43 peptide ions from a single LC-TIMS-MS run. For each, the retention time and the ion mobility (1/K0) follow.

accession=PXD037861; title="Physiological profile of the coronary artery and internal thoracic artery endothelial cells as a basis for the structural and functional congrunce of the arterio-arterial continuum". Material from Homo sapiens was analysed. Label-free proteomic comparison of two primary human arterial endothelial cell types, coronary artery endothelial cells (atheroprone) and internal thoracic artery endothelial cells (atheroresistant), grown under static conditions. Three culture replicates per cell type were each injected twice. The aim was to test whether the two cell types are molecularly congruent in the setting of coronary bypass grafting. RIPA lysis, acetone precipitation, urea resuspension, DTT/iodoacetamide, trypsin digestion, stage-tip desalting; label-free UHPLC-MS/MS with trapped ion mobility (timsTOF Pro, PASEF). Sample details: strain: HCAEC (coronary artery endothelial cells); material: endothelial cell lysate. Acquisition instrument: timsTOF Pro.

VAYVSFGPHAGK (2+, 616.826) RT 16.2 min; 1/K0 = 0.966
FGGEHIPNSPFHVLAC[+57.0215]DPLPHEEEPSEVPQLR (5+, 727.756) RT 31.1 min; 1/K0 = 0.994
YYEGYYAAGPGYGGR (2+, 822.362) RT 18.8 min; 1/K0 = 1.089
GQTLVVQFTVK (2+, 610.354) RT 34.5 min; 1/K0 = 0.921
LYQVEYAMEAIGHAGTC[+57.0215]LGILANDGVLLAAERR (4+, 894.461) RT 46.7 min; 1/K0 = 1.138
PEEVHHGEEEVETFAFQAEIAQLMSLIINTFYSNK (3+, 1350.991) RT 47.6 min; 1/K0 = 1.232
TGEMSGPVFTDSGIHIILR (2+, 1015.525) RT 33.0 min; 1/K0 = 1.218
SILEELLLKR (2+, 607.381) RT 33.8 min; 1/K0 = 0.958
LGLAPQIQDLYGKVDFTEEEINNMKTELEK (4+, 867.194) RT 42.8 min; 1/K0 = 1.073
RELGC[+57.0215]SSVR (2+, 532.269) RT 7.2 min; 1/K0 = 0.877
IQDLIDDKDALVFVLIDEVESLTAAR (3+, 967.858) RT 47.5 min; 1/K0 = 1.213
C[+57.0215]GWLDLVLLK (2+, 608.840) RT 42.6 min; 1/K0 = 0.950
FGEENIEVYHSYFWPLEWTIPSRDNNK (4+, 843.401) RT 41.1 min; 1/K0 = 1.075
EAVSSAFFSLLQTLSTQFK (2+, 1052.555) RT 47.3 min; 1/K0 = 1.247
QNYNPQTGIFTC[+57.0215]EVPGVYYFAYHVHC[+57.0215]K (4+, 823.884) RT 34.9 min; 1/K0 = 1.006
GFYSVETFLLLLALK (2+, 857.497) RT 47.4 min; 1/K0 = 1.188
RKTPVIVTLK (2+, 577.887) RT 12.2 min; 1/K0 = 0.931
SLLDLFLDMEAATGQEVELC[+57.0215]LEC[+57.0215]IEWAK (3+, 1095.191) RT 47.8 min; 1/K0 = 1.132
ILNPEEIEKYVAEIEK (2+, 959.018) RT 40.0 min; 1/K0 = 1.222
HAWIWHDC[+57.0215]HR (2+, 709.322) RT 11.7 min; 1/K0 = 1.002
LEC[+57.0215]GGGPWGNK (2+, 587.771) RT 13.3 min; 1/K0 = 0.885
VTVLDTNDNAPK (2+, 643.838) RT 13.3 min; 1/K0 = 0.976
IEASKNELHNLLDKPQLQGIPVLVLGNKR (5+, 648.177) RT 32.7 min; 1/K0 = 0.936
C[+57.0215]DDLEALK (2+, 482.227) RT 14.4 min; 1/K0 = 0.888
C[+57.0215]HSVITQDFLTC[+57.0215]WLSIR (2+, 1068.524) RT 41.2 min; 1/K0 = 1.215
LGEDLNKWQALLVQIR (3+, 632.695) RT 38.4 min; 1/K0 = 0.872
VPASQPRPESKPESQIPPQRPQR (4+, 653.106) RT 9.8 min; 1/K0 = 0.947
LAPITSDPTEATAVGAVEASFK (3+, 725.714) RT 34.3 min; 1/K0 = 1.018
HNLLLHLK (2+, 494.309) RT 14.4 min; 1/K0 = 0.871
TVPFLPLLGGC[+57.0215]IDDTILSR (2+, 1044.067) RT 46.7 min; 1/K0 = 1.229
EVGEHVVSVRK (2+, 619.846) RT 8.3 min; 1/K0 = 0.941
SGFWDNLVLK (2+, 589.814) RT 34.7 min; 1/K0 = 0.908
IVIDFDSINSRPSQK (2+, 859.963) RT 24.1 min; 1/K0 = 1.144
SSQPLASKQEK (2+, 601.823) RT 6.2 min; 1/K0 = 0.929
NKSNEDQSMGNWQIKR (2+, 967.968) RT 13.3 min; 1/K0 = 1.128
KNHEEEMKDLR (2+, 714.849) RT 7.2 min; 1/K0 = 0.993
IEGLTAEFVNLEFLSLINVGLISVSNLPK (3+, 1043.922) RT 47.9 min; 1/K0 = 1.269
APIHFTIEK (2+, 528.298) RT 17.5 min; 1/K0 = 0.867
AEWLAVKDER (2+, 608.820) RT 16.1 min; 1/K0 = 0.956
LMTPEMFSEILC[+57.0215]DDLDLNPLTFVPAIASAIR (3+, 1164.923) RT 47.7 min; 1/K0 = 1.193
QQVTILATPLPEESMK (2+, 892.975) RT 28.9 min; 1/K0 = 1.137
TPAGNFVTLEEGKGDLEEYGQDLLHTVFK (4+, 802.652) RT 44.4 min; 1/K0 = 1.028
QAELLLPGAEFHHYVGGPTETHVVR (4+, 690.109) RT 25.8 min; 1/K0 = 0.994